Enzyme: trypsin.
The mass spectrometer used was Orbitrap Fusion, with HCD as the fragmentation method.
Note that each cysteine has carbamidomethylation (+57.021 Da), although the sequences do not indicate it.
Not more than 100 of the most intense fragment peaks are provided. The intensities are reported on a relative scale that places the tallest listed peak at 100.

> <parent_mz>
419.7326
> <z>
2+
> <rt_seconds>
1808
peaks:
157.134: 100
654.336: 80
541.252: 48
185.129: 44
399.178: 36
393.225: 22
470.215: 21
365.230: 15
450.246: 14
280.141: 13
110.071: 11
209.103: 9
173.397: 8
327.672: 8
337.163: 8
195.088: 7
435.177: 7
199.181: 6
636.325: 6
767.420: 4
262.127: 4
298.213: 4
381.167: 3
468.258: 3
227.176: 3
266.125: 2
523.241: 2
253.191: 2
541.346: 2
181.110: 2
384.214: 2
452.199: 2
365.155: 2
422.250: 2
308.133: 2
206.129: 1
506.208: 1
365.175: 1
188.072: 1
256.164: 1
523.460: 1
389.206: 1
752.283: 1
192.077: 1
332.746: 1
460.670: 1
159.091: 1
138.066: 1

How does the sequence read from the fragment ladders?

The precursor sits at m/z 419.7326 with charge 2+, so the neutral mass is 837.451 Da.

y series, read from the C-terminus, starting from water plus a proton (19.018):
y ion 399.178: +380.160 = a gap, not read here
y ion 470.215: +71.037 = A
y ion 541.252: +71.037 = A
y ion 654.336: +113.084 = L/I
y ion 767.420: +113.084 = L/I
Delta (MH+ - last y): 71.04 = A

b series, read from the N-terminus, starting from a proton (1.007):
b2 185.129: +184.122 = tentatively A + L/I, order unknown
b3 298.213: +113.084 = L/I

The steps fix ALLAA<380.160>, where a mass stands for residues that they leave open. Each L may be isoleucine.

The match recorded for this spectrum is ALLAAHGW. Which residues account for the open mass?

380.160 = HGW (calculated 380.160)
Calculated mass 837.450 Da; observed 837.451 Da.

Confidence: 99%
Matched peaks:
a2 157.134
y6 654.336
y5 541.252
b2 185.129
y3 399.178
internal LAAH 393.225
y4 470.215
internal AAH 280.141
Imm-H 110.071
internal AH 209.103
y6^2+ 327.672
internal AAHG 337.163
internal HG 195.088
internal LL-CO 199.181
y7 767.420
b3 298.213
y3-H2O 381.167
internal LL 227.176
internal AHG 266.125
internal AH-CO 181.110
y7^2+ 384.214
internal LAA 256.164
Imm-W 159.091